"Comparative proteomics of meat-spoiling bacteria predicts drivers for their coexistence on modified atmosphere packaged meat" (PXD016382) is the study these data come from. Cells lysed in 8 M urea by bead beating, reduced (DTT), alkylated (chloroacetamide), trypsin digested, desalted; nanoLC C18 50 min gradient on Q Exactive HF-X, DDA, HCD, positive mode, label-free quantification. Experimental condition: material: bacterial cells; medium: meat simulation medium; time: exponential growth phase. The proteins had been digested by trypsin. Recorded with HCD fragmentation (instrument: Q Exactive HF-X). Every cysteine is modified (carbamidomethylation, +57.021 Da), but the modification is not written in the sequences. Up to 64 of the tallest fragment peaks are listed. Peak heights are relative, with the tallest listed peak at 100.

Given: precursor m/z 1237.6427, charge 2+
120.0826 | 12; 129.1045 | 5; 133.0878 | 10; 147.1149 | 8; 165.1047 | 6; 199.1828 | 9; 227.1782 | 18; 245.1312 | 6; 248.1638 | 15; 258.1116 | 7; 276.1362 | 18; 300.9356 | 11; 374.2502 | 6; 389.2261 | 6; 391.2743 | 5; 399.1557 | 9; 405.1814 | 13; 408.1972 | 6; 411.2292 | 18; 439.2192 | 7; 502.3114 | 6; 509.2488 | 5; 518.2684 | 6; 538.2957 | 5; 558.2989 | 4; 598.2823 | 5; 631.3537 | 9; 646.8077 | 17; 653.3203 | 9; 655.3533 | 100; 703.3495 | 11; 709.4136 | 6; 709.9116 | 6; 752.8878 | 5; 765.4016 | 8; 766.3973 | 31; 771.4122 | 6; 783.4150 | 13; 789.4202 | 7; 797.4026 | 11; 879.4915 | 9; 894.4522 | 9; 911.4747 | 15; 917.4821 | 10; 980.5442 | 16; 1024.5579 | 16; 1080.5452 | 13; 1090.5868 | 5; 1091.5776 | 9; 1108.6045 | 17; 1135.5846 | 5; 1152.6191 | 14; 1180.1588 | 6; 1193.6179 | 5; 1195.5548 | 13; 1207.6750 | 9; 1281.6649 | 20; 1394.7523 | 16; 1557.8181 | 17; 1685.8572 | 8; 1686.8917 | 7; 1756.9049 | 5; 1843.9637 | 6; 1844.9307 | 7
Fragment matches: 147.1149: y1, 248.1638: y2, 411.2292: y3, 558.2989: y4, 655.3533: y5, 783.4150: y6, 911.4747: y7, 1024.5579: y8, 1152.6191: y9, 1281.6649: y10, 1394.7523: y11, 1557.8181: y12, 1756.9049: y14, 1843.9637: y15, 227.1782: b2, 374.2502: b3, 502.3114: b4, 631.3537: b5, 789.4202: b7, 917.4821: b8, 1080.5452: b9, 129.1045: y1-H2O, 765.4016: y6-H2O, 894.4522: y7-NH3, 1135.5846: y9-NH3, 771.4122: b7-H2O, 199.1828: a2, 245.1312: PF internal, 258.1116: QE internal, 276.1362: FQ internal, 389.2261: LFQ internal, 405.1814: FQE internal, 408.1972: PFY internal, 509.2488: PFYT internal, 518.2684: LFQE internal, 120.0826: F immonium
Match: LLFQESAQYLEQLQQPFYTK
Certainty: strong
Other possibilities: none
Chemical formula: C116H172N26O34; Monoisotopic mass: 2473.2529 Da; Error: +7.2 ppm; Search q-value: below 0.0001; Stretches of unproven order: none